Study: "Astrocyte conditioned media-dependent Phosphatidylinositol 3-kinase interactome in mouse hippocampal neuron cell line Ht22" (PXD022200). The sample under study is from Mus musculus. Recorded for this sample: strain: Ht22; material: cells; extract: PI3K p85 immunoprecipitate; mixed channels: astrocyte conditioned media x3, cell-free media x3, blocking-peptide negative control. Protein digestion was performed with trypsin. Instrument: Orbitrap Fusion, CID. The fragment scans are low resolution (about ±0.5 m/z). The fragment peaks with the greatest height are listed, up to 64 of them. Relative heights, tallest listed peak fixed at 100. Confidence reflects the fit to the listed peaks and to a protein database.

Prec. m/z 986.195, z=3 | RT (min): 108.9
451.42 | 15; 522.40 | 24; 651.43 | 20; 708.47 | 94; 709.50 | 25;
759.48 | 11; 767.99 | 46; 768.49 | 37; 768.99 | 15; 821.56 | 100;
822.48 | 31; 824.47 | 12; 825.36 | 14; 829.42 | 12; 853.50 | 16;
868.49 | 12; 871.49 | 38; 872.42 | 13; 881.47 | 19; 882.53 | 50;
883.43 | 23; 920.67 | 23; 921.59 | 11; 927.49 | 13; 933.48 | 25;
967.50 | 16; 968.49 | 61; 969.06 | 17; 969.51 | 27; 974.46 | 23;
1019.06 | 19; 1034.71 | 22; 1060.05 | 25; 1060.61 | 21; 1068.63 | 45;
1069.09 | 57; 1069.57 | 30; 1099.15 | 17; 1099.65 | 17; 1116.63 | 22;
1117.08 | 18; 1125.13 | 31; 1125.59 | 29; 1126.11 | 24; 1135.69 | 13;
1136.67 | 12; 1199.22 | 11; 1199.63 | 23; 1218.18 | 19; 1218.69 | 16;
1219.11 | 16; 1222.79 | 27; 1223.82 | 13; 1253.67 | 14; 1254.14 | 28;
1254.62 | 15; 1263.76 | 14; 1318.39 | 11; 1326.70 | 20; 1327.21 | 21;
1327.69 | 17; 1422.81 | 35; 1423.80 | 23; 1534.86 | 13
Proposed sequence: NGFIQSLK[iTRAQ8plex]DDPSQSTNVLGEAK[iTRAQ8plex]
Posterior probability: 99%
PTMs: an iTRAQ 8-plex tag on K8 and an iTRAQ 8-plex tag on K22
Molecular formula: C114[13C]14H210N34[15N]2O43
Theoretical neutral mass: 2955.5763 Da
Cleavages seen: 13 of 21
Protein: Immunoglobulin G-binding protein A (spa, P38507)
Observed mass: 2955.563 Da
Order not fixed by the main ion series: N1-Q5, S6-L7, K8-D9, P11-Q13
Ions assigned:
ion	m/z
y1	451.42
y2	522.40
y3	651.43
y4	708.47
y5	821.56
y6	920.67
y7	1034.71
y8	1135.69
y9	1222.79
y12	1534.86
y12^2	767.99
y13^2	825.36
y15^2	1099.15
y17^2	1199.22
b10	1422.81
b16^2	1019.06
b17^2	1068.63
b18^2	1125.13
b20^2	1218.18
b21^2	1253.67
y4 13C	709.50
y5 13C	822.48
y6 13C	921.59
y9 13C	1223.82
b10 13C	1423.80